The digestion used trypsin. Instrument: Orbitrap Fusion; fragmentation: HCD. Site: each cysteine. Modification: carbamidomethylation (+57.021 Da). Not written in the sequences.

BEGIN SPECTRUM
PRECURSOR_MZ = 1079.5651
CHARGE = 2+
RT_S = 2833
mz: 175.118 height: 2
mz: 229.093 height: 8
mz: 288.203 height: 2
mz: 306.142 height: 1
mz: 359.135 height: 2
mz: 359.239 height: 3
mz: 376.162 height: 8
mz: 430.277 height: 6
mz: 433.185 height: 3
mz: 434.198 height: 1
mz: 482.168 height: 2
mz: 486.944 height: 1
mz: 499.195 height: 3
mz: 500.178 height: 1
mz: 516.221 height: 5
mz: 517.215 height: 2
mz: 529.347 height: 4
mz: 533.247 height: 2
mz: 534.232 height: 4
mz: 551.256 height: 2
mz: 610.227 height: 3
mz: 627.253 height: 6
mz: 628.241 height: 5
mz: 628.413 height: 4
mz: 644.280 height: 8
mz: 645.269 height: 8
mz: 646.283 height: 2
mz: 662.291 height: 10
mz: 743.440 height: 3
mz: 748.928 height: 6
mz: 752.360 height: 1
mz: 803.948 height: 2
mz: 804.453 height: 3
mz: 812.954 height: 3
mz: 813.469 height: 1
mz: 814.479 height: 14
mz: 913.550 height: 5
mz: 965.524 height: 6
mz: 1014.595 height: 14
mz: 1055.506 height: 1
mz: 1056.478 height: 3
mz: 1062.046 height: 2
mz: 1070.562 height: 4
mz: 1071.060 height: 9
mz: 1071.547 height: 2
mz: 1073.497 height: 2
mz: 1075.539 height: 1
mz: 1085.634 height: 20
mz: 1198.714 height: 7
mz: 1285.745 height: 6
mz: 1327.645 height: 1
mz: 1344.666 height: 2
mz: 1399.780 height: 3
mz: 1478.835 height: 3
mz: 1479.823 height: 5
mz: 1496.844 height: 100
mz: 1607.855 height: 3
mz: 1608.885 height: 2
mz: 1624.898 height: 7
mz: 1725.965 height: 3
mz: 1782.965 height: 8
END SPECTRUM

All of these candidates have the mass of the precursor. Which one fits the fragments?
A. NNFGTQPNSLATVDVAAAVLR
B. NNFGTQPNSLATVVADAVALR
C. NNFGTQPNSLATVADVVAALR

Pick C, NNFGTQPNSLATVADVVAALR. Matches among the b and y ions: 24 for A, 25 for B and 28 for C.

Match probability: 99%
Labelled peaks: 175.118 [y1]; 288.203 [y2]; 359.239 [y3]; 430.277 [y4]; 529.347 [y5]; 628.413 [y6]; 743.440 [y7]; 814.479 [y8]; 913.550 [y9]; 1014.595 [y10]; 1085.634 [y11]; 1198.714 [y12]; 1285.745 [y13]; 1399.780 [y14]; 1496.844 [y15]; 748.928 [y15++]; 1624.898 [y16]; 812.954 [y16++]; 1725.965 [y17]; 1782.965 [y18]; 965.524 [y19++]; 229.093 [b2]; 376.162 [b3]; 433.185 [b4]; 534.232 [b5]; 662.291 [b6]; 1073.497 [b10]; 1344.666 [b13]; 1478.835 [y15-H2O]; 1479.823 [y15-NH3]; 1607.855 [y16-NH3]; 803.948 [y16-H2O++]; 804.453 [y16-NH3++]; 359.135 [b3-NH3]; 516.221 [b5-H2O]; 644.280 [b6-H2O]; 645.269 [b6-NH3]; 1055.506 [b10-H2O]; 1056.478 [b10-NH3]; 1327.645 [b13-NH3]; 1070.562 [prec-H2O++]; 1071.060 [prec-NH3++]; 306.142 [int. FGT]